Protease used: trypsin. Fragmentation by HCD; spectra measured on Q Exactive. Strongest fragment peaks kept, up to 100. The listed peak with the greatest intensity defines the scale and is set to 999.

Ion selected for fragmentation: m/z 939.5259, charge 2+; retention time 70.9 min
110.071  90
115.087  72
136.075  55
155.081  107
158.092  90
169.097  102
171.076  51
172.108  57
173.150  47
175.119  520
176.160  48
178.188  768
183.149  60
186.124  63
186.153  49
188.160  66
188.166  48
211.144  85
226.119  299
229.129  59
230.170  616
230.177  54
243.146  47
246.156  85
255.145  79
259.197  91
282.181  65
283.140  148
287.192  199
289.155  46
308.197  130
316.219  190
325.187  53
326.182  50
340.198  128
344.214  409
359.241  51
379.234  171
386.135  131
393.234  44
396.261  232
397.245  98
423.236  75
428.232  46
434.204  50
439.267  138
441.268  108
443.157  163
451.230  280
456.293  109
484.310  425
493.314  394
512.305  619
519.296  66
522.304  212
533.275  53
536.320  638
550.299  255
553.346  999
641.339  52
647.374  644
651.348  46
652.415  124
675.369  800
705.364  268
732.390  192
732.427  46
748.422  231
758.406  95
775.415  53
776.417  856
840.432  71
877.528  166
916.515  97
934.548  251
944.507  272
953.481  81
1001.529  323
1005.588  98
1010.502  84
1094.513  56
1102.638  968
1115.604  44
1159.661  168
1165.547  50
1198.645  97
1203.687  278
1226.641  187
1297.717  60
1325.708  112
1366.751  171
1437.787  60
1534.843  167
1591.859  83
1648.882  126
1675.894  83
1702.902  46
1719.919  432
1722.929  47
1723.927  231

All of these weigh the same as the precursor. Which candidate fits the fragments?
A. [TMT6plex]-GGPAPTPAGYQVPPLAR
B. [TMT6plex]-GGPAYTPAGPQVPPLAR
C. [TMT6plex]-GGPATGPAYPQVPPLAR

B

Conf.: high, 99%
Identified fragments: {"136.075": "Y immonium", "155.081": "int GP", "158.092": "y1-NH3", "169.097": "int PA", "175.119": "y1", "183.149": "int PL-CO", "211.144": "int PL", "226.119": "int PQ", "229.129": "y2-NH3", "230.170": "intact tag", "246.156": "y2", "259.197": "a1", "282.181": "int PLA", "283.140": "int GPQ", "287.192": "b1", "308.197": "int PPL", "316.219": "a2", "325.187": "int PQV", "344.214": "b2", "359.241": "y3", "379.234": "int PPLA", "439.267": "y8²⁺", "441.268": "b3", "451.230": "int PAGPQ", "456.293": "y4", "484.310": "a4", "512.305": "b4", "519.296": "int PQVPP", "536.320": "y5-NH3", "550.299": "int PAGPQV", "553.346": "y5", "647.374": "a5", "652.415": "y6", "675.369": "b5", "748.422": "a6", "758.406": "b6-H2O", "776.417": "b6", "877.528": "y8", "916.515": "a8", "934.548": "y9", "944.507": "b8", "1001.529": "b9", "1005.588": "y10", "1102.638": "y11", "1198.645": "a11", "1203.687": "y12", "1226.641": "b11", "1297.717": "a12", "1325.708": "b12", "1366.751": "y13", "1437.787": "y14", "1534.843": "y15", "1591.859": "y16"}